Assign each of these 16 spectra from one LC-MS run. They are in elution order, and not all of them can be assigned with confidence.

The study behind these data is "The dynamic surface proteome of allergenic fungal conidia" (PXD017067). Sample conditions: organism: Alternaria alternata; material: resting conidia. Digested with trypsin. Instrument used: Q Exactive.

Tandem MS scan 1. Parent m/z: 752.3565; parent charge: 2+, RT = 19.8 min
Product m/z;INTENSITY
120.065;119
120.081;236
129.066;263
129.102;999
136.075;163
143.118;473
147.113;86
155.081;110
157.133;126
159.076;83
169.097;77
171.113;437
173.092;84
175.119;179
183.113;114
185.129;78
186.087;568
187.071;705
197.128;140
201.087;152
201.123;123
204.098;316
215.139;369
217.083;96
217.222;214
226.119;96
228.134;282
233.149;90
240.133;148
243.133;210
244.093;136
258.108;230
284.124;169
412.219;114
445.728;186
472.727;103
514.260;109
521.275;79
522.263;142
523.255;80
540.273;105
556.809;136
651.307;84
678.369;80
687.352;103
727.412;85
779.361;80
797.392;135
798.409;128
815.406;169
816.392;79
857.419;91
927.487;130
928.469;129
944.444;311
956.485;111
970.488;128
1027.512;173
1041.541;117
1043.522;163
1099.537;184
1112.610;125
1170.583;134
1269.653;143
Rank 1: AGEPGEKQFQEVQG
ID confidence: 0.75
Identified fragments: 204.098 is y2; 129.066 is b2; 258.108 is b3; 944.444 is b9; 472.727 is b9++; 186.087 is y2-H2O; 187.071 is y2-NH3; 651.307 is b7-H2O; 779.361 is b8-H2O; 284.124 is int. GEP; 412.219 is int. PGEK; 120.081 is imm F

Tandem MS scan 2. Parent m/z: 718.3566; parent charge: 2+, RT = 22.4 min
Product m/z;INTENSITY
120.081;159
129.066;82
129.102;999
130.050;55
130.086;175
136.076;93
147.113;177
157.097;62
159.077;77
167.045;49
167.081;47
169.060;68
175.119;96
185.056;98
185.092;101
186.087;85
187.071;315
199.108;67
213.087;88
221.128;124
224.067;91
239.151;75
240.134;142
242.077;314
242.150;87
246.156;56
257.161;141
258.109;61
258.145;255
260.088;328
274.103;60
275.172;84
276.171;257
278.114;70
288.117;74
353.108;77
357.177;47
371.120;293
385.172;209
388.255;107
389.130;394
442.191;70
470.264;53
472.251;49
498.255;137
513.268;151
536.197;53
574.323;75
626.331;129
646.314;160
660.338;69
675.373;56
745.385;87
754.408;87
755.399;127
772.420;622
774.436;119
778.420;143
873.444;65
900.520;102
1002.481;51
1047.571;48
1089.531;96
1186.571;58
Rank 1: [Formyl]-SSGEFKPTGELQK
ID confidence: 0.90
Calculated mass: 1434.6991 Da | Mass error: -0.3 ppm | Intensity explained: 68% | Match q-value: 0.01
Identified fragments: 147.113 is y1; 275.172 is y2; 388.255 is y3; 574.323 is y5; 675.373 is y6; 772.420 is y7; 900.520 is y8; 1047.571 is y9; 260.088 is b3; 389.130 is b4; 536.197 is b5; 129.102 is y1-H2O; 130.086 is y1-NH3; 257.161 is y2-H2O; 258.145 is y2-NH3; 754.408 is y7-H2O; 755.399 is y7-NH3; 185.056 is b2-H2O; 242.077 is b3-H2O; 371.120 is b4-H2O; 159.077 is int. TG; 169.060 is int. GE-H2O; 187.071 is int. GE; 199.108 is int. PT; 242.150 is int. LQ; 274.103 is int. SGE; 276.171 is int. FK; 288.117 is int. TGE; 385.172 is int. PTGE; 498.255 is int. PTGEL; 120.081 is imm F

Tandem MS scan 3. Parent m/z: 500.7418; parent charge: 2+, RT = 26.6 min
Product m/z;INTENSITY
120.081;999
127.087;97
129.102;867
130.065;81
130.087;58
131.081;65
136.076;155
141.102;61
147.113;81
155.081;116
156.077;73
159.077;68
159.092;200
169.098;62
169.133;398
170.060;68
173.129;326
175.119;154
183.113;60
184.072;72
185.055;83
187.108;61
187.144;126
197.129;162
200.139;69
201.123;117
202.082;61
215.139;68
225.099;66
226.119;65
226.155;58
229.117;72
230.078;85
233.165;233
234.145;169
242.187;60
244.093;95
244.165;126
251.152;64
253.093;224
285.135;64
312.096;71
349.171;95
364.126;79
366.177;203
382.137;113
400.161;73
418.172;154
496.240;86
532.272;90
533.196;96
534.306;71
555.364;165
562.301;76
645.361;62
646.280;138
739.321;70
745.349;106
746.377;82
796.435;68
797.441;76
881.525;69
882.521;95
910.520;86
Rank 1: TGPVIDHFD
ID confidence: 0.85
Calculated mass: 999.4662 Da | Mass error: +2.9 ppm | Intensity explained: 23% | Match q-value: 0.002
Identified fragments: 418.172 is y3; 533.196 is y4; 646.280 is y5; 745.349 is y6; 159.077 is b2; 400.161 is y3-H2O; 131.081 is a2; 366.177 is int. IDH; 120.081 is imm F

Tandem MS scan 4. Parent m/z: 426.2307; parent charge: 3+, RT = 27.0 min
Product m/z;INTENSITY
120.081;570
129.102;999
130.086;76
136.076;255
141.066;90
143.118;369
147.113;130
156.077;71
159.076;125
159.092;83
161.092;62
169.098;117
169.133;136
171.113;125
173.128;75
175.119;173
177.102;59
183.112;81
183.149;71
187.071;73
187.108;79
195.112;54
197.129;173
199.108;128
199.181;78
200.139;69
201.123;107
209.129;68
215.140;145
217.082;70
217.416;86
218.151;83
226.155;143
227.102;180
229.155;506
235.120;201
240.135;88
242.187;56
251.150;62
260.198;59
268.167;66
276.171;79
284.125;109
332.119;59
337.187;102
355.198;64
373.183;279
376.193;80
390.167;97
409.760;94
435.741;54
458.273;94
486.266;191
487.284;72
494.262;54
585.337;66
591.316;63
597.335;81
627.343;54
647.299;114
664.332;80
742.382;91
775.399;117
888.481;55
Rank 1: KPEYEKLIDAA
ID confidence: 0.85
Calculated mass: 1275.6711 Da | Mass error: -0.6 ppm | Intensity explained: 14% | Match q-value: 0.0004
Identified fragments: 161.092 is y2; 226.155 is b2; 355.198 is b3; 647.299 is b5; 775.399 is b6; 888.481 is b7; 209.129 is b2-NH3; 337.187 is b3-H2O; 169.098 is b3-H2O++; 435.741 is b7-H2O++; 136.076 is imm Y

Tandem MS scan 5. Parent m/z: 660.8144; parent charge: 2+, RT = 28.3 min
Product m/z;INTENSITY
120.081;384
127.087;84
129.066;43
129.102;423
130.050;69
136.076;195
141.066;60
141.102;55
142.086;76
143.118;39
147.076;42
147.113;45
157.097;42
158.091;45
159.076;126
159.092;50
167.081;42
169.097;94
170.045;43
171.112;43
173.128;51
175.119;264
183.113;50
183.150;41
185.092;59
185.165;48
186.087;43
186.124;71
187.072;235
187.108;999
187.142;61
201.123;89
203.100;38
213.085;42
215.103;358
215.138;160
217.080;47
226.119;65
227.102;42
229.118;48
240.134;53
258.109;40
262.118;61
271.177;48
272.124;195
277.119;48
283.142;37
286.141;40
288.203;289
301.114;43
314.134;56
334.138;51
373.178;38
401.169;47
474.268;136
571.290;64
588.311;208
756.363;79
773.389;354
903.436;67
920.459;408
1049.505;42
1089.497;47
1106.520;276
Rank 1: DVGEFNANGEIR
ID confidence: 0.99
Calculated mass: 1319.6106 Da | Mass error: +2.8 ppm | Intensity explained: 72% | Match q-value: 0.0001
Identified fragments: 175.119 is y1; 288.203 is y2; 474.268 is y4; 588.311 is y5; 773.389 is y7; 920.459 is y8; 1049.505 is y9; 1106.520 is y10; 215.103 is b2; 272.124 is b3; 401.169 is b4; 158.091 is y1-NH3; 271.177 is y2-NH3; 571.290 is y5-NH3; 756.363 is y7-NH3; 903.436 is y8-NH3; 1089.497 is y10-NH3; 187.108 is a2; 129.102 is int. VG-CO; 157.097 is int. VG; 159.076 is int. GE-CO; 186.087 is int. NA; 187.072 is int. GE; 262.118 is int. FN; 277.119 is int. EF; 286.141 is int. VGE; 301.114 is int. NGE; 334.138 is int. GEF; 120.081 is imm F

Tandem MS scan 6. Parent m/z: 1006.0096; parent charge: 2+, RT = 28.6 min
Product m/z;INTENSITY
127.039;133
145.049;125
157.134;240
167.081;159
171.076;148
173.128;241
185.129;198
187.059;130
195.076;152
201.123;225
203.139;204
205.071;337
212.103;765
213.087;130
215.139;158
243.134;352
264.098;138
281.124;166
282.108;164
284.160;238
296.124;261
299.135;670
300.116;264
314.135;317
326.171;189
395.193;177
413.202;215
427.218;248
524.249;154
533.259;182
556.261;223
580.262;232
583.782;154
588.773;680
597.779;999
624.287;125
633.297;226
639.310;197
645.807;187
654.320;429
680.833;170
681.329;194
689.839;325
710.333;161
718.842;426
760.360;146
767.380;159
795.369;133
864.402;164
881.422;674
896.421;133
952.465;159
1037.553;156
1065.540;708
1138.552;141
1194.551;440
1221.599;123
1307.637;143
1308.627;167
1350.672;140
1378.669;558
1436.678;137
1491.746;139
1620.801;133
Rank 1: IAPNSPSRQNPSEIETSIA
ID confidence: 0.70
Identified fragments: 203.139 is y2; 185.129 is b2; 1065.540 is b10; 1378.669 is b13; 689.839 is b13++; 1491.746 is b14; 1620.801 is b15; 680.833 is b13-H2O++; 681.329 is b13-NH3++; 896.421 is b17-NH3++; 157.134 is a2; 1037.553 is a10; 1350.672 is a13

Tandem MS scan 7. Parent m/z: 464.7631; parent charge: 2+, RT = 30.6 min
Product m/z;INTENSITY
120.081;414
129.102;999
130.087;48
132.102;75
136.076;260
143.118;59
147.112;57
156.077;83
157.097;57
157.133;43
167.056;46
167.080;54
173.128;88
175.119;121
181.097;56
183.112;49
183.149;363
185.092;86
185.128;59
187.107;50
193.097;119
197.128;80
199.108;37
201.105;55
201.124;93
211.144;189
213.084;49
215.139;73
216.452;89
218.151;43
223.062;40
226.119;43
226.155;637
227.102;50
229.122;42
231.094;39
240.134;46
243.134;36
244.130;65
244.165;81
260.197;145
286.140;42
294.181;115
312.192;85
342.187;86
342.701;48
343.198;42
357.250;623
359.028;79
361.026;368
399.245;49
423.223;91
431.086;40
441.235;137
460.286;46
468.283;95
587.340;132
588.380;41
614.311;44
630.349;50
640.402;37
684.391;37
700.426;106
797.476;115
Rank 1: MPLTEPKL
ID confidence: 0.99
Calculated mass: 927.5099 Da | Mass error: +1.8 ppm | Intensity explained: 19% | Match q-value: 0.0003
Identified fragments: 132.102 is y1; 260.197 is y2; 357.250 is y3; 587.340 is y5; 700.426 is y6; 797.476 is y7; 399.245 is y7++; 342.187 is b3; 468.283 is y4-H2O; 201.105 is a2

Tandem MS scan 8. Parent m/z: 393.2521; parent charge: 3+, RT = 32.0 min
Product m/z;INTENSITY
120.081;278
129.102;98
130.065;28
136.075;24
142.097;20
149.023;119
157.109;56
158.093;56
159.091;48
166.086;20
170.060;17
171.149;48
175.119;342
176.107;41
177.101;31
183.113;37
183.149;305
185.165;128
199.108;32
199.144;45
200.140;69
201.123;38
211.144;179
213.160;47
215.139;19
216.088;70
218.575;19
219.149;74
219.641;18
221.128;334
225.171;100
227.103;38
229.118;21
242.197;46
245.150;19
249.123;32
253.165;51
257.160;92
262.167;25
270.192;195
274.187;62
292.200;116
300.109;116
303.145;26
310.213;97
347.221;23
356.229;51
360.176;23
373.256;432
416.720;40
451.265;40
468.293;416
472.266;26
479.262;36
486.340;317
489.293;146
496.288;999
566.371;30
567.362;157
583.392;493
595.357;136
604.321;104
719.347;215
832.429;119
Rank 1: RLPEVPIVVR
ID confidence: 0.99
Calculated mass: 1176.7343 Da | Mass error: +0.2 ppm | Intensity explained: 68% | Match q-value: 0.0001
Identified fragments: 175.119 is y1; 274.187 is y2; 373.256 is y3; 486.340 is y4; 583.392 is y5; 292.200 is y5++; 270.192 is b2; 496.288 is b4; 595.357 is b5; 157.109 is y1-H2O; 158.093 is y1-NH3; 257.160 is y2-NH3; 356.229 is y3-NH3; 566.371 is y5-NH3; 253.165 is b2-NH3; 479.262 is b4-NH3; 242.197 is a2; 468.293 is a4; 567.362 is a5; 171.149 is int. VV-CO; 183.149 is int. LP-CO; 185.165 is int. IV-CO; 199.108 is int. PE-CO; 199.144 is int. VV; 201.123 is int. EV-CO; 211.144 is int. LP; 213.160 is int. IV; 227.103 is int. PE; 229.118 is int. EV; 310.213 is int. VPI

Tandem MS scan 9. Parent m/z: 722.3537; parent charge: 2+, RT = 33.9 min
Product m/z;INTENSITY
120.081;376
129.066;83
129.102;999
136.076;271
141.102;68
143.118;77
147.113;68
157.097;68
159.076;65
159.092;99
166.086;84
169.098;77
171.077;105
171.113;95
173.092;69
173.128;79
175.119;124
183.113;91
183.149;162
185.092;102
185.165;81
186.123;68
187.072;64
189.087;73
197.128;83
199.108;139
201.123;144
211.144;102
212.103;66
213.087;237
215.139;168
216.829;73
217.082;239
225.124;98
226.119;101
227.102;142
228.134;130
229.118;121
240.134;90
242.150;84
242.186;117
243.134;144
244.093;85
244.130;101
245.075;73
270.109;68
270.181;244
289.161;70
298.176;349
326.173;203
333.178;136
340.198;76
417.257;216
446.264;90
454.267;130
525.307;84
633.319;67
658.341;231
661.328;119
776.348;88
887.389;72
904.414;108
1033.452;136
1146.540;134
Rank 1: [Formyl]-IGVLEQDEDKGGR
ID confidence: 0.85
Calculated mass: 1442.7001 Da | Mass error: -5.0 ppm | Intensity explained: 22% | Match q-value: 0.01
Identified fragments: 175.119 is y1; 289.161 is y3; 417.257 is y4; 661.328 is y6; 776.348 is y7; 904.414 is y8; 1033.452 is y9; 1146.540 is y10; 199.108 is b2; 298.176 is b3; 887.389 is y8-NH3; 171.113 is a2; 270.181 is a3

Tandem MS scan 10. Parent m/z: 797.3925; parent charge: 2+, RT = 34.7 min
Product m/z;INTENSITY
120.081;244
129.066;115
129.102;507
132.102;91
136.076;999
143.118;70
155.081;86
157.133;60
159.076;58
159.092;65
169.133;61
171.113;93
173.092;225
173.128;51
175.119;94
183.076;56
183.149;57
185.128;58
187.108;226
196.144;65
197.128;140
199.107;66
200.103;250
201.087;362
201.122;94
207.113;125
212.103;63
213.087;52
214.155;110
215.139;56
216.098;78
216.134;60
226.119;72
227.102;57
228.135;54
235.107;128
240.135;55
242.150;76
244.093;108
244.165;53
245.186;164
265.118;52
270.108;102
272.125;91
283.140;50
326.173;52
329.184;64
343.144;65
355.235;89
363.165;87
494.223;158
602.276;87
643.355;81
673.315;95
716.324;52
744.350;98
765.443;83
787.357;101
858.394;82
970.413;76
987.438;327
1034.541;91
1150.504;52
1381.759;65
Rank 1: AEASKDAANEYAQIL
ID confidence: 0.99
Calculated mass: 1592.7682 Da | Mass error: +1.4 ppm | Intensity explained: 41% | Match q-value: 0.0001
Identified fragments: 132.102 is y1; 245.186 is y2; 201.087 is b2; 272.125 is b3; 602.276 is b6; 673.315 is b7; 744.350 is b8; 858.394 is b9; 987.438 is b10; 494.223 is b10++; 1150.504 is b11; 355.235 is y3-H2O; 183.076 is b2-H2O; 970.413 is b10-NH3; 173.092 is a2; 363.165 is int. YAQ; 136.076 is imm Y

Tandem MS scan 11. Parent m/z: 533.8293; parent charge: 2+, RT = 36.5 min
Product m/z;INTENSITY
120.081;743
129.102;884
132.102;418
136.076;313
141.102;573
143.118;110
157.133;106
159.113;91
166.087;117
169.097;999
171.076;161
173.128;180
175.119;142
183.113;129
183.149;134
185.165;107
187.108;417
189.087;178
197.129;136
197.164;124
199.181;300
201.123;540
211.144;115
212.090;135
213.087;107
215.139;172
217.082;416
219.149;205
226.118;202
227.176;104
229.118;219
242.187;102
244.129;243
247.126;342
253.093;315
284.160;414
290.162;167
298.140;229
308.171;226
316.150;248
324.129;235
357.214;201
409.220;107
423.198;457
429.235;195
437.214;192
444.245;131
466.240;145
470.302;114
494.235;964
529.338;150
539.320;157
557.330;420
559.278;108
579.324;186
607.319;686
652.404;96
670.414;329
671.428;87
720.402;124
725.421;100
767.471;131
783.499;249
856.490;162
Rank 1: ILKDSLLPAP
ID confidence: 0.50
Could also be: IIKDSLLPAP - 0.50
Mass alone cannot separate the I and L versions.
Identified fragments under the best match: 187.108 is y2; 284.160 is y3; 227.176 is b2; 470.302 is b4; 557.330 is b5; 670.414 is b6; 783.499 is b7; 169.097 is y2-H2O; 539.320 is b5-H2O; 652.404 is b6-H2O; 199.181 is a2; 529.338 is a5

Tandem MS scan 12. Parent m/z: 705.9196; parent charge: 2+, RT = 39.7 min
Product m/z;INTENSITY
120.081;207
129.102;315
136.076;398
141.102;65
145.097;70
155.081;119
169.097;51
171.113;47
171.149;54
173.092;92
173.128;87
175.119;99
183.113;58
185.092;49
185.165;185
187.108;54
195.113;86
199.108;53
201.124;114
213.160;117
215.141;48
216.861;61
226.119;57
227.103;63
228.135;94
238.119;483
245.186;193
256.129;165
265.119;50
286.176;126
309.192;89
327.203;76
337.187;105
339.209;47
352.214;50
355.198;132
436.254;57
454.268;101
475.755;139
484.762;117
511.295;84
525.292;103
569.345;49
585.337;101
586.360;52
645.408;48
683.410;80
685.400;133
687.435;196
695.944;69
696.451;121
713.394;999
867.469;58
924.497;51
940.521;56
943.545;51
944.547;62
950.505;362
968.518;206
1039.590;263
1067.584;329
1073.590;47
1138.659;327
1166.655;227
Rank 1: VRESLQPGTVVIL
ID confidence: 0.99
Calculated mass: 1409.8242 Da | Mass error: +0.3 ppm | Intensity explained: 52% | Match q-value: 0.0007
Identified fragments: 245.186 is y2; 585.337 is b5; 713.394 is b6; 867.469 is b8; 968.518 is b9; 484.762 is b9++; 1067.584 is b10; 1166.655 is b11; 950.505 is b9-H2O; 475.755 is b9-H2O++; 525.292 is b10-H2O++; 685.400 is a6; 940.521 is a9; 1039.590 is a10; 1138.659 is a11; 238.119 is int. PGT-H2O; 256.129 is int. PGT; 355.198 is int. PGTV; 454.268 is int. PGTVV

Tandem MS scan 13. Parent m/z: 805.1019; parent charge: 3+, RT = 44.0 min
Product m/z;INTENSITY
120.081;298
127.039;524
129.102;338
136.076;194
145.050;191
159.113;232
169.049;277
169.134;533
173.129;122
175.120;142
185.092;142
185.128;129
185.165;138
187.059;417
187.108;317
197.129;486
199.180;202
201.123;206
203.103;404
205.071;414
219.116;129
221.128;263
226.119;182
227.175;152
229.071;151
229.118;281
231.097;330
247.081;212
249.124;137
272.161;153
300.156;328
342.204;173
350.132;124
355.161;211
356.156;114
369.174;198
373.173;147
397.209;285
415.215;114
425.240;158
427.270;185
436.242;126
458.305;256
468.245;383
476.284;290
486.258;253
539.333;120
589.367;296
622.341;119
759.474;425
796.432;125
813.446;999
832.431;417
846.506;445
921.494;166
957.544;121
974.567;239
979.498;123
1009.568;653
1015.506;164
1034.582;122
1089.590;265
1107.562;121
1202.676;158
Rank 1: ALDEAAM[Oxidation]TRTTIAVAHRLSTIR
ID confidence: 0.80
Identified fragments: 175.120 is y1; 476.284 is y4; 589.367 is y5; 957.544 is y17++; 185.128 is b2; 300.156 is b3; 272.161 is a3

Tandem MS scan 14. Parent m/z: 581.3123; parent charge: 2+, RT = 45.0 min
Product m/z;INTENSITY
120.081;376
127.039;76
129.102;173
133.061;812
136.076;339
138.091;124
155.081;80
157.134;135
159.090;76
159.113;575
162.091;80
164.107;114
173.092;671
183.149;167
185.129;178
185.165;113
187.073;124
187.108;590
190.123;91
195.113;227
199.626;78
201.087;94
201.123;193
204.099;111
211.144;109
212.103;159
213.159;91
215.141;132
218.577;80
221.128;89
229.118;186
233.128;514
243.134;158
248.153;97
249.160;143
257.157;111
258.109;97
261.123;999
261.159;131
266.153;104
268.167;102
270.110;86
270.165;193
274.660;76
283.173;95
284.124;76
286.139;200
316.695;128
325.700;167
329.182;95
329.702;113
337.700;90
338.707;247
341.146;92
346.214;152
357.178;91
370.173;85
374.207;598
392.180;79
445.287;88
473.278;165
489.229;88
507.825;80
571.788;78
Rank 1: SVIPYIVEGAN
ID confidence: 0.95
Calculated mass: 1160.6077 Da | Mass error: +2.0 ppm | Intensity explained: 40% | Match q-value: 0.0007
Identified fragments: 133.061 is y1; 204.099 is y2; 261.123 is y3; 489.229 is y5; 187.108 is b2; 187.073 is y2-NH3; 159.113 is a2; 258.109 is int. EGA; 286.139 is int. VEG; 357.178 is int. VEGA; 374.207 is int. IPY; 473.278 is int. VIPY; 136.076 is imm Y

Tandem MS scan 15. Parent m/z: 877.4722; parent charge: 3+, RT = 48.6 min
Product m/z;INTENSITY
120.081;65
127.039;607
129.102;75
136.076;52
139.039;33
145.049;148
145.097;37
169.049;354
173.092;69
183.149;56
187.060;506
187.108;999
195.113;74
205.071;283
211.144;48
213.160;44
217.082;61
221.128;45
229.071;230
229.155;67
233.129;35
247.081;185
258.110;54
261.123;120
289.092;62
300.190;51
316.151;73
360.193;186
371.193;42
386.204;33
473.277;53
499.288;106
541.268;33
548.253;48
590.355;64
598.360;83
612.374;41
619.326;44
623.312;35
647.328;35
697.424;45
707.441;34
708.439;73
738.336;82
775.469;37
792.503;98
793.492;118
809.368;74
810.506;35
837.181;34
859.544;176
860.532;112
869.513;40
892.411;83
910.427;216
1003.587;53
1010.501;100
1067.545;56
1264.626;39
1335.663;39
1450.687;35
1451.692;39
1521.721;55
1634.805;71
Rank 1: SEVIGHDATPSGLADALKGAEIVVIPA
ID confidence: 0.99
Calculated mass: 2629.3963 Da | Mass error: -0.6 ppm | Intensity explained: 33% | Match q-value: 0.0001
Identified fragments: 187.108 is y2; 300.190 is y3; 217.082 is b2; 316.151 is b3; 623.312 is b6; 738.336 is b7; 809.368 is b8; 910.427 is b9; 1264.626 is b13; 1335.663 is b14; 1450.687 is b15; 1521.721 is b16; 1634.805 is b17; 1010.501 is b21++; 793.492 is y8-H2O; 892.411 is b9-H2O; 258.110 is int. ADA; 371.193 is int. LADA; 386.204 is int. KGAE; 1451.692 is b15 13C

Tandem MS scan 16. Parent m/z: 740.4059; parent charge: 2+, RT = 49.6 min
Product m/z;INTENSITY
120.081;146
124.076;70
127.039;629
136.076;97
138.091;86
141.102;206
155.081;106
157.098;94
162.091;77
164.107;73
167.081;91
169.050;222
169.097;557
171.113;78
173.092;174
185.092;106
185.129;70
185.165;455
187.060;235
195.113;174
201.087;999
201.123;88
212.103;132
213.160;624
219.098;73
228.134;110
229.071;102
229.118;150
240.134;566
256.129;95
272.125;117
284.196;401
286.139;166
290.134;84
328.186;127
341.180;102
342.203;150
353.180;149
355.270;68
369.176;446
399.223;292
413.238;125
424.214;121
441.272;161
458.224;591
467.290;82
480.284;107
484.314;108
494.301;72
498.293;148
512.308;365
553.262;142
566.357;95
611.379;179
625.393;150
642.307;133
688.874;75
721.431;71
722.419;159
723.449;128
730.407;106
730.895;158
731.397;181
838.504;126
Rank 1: VLAVDLLNPSPAAEA
ID confidence: 0.99
Calculated mass: 1478.7981 Da | Mass error: -0.5 ppm | Intensity explained: 53% | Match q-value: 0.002
Identified fragments: 219.098 is y2; 290.134 is y3; 458.224 is y5; 642.307 is y7; 213.160 is b2; 284.196 is b3; 498.293 is b5; 611.379 is b6; 838.504 is b8; 201.087 is y2-H2O; 272.125 is y3-H2O; 480.284 is b5-H2O; 185.165 is a2; 731.397 is p-H2O++; 240.134 is int. PAA; 256.129 is int. SPA; 286.139 is int. AVD; 328.186 is int. VDL; 342.203 is int. DLL; 353.180 is int. PSPA; 369.176 is int. PAAE; 399.223 is int. LAVD; 441.272 is int. VDLL; 553.262 is int. PSPAAE